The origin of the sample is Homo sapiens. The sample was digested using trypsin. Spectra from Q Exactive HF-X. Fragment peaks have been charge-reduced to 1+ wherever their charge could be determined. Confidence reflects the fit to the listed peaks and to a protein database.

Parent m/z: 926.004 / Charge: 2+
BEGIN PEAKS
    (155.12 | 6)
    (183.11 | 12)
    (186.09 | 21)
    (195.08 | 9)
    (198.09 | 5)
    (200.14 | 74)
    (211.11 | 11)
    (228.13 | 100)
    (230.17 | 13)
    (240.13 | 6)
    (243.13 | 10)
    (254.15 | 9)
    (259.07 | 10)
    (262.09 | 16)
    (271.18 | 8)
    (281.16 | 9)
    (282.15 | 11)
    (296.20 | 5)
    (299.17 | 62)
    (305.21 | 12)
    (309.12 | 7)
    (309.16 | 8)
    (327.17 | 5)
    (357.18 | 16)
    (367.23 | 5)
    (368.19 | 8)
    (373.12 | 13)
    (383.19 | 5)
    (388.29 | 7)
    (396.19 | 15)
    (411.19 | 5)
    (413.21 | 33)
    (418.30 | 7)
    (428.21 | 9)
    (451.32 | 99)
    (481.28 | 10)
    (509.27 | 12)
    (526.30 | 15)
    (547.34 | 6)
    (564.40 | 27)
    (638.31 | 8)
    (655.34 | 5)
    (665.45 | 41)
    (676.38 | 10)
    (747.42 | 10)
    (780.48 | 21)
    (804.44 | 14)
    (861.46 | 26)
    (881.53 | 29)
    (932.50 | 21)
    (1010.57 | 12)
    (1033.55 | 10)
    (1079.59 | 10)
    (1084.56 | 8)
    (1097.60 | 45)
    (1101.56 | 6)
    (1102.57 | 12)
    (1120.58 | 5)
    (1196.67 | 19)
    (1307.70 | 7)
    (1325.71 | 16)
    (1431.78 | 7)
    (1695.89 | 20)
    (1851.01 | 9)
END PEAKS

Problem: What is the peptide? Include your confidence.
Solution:
- NLANIEVSETDTIK[TMTpro], probability 0.99

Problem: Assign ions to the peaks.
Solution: {"228.13": "b2", "451.32": "y1", "200.14": "a2", "299.17": "b3", "1097.60": "y7", "665.45": "y3", "413.21": "b4", "881.53": "y5", "564.40": "y2", "186.09": "internal AN", "780.48": "y4", "1196.67": "y8", "357.18": "internal NIE", "1325.71": "y9", "526.30": "b5", "396.19": "b4-NH3", "1010.57": "y6", "509.27": "b5-NH3", "305.21": "cleaved tag", "282.15": "b3-NH3", "211.11": "b2-NH3", "243.13": "internal IE", "1079.59": "y7-H2O", "428.21": "internal ANIE", "281.16": "b3-H2O", "1851.01": "parent", "271.18": "a3", "638.31": "b6-NH3", "1307.70": "y9-H2O", "655.34": "b6"}

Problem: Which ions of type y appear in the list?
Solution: y1, y2, y3, y4, y5, y6, y7, y8 and y9.

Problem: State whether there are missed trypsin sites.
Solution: Missed cleavages: none.